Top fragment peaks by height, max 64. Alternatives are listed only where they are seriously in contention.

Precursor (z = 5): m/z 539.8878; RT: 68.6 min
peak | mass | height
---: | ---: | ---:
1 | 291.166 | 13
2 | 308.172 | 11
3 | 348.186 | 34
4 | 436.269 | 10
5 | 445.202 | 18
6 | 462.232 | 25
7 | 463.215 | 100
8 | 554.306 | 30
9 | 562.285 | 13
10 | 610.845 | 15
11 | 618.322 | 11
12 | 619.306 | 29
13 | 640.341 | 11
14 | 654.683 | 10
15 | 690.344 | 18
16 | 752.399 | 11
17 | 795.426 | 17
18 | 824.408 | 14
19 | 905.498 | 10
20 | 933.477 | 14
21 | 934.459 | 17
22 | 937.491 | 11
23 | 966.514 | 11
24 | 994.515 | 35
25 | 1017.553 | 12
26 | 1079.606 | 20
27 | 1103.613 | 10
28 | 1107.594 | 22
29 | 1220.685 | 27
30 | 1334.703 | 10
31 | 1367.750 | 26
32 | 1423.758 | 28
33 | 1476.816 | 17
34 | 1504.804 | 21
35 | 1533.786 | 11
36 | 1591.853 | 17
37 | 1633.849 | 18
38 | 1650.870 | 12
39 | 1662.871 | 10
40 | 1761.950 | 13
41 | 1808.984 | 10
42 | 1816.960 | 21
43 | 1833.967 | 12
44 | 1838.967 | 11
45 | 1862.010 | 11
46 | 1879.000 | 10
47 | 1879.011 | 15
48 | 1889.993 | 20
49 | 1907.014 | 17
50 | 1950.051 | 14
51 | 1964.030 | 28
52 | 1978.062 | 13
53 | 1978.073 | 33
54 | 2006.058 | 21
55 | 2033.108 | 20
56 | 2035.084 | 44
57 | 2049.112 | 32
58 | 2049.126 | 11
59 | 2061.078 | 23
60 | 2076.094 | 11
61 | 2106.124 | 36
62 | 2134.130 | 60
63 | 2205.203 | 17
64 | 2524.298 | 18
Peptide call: VAHKHHFHILFHEKPFAGVN[Deamidated]GSGK
Match probability: 0.95
Formula: C126H183N37O30; Precursor mass error: +3.5 ppm; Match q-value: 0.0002; Measured neutral mass: 2694.403 Da; Order not fixed by the main ion series: V1-H3, H5-F7, P15-F16, S22-K24
Annotated peaks: y3 at 291.166; y4 at 348.186; y5 at 463.215; y6 at 562.285; y7 at 619.306; y8 at 690.344; y10 at 934.459; y17 at 1838.967; b3 at 308.172; b4 at 436.269; b8 at 994.515; b9 at 1107.594; b9²⁺ at 554.306; b10 at 1220.685; b10²⁺ at 610.845; b11 at 1367.750; b12 at 1504.804; b13 at 1633.849; b14 at 1761.950; b16 at 2006.058; b18 at 2134.130; y5-H2O at 445.202; a8 at 966.514; a9 at 1079.606; a12 at 1476.816; a16 at 1978.073; a18 at 2106.124

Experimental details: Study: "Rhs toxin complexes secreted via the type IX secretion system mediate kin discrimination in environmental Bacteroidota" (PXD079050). The biological source of the sample is Chryseobacterium nematophagum. Sample conditions: material: culture supernatant (secreted proteins); time: overnight culture; extract: TCA precipitation. The proteins were cleaved with trypsin. Spectrometer: timsTOF HT.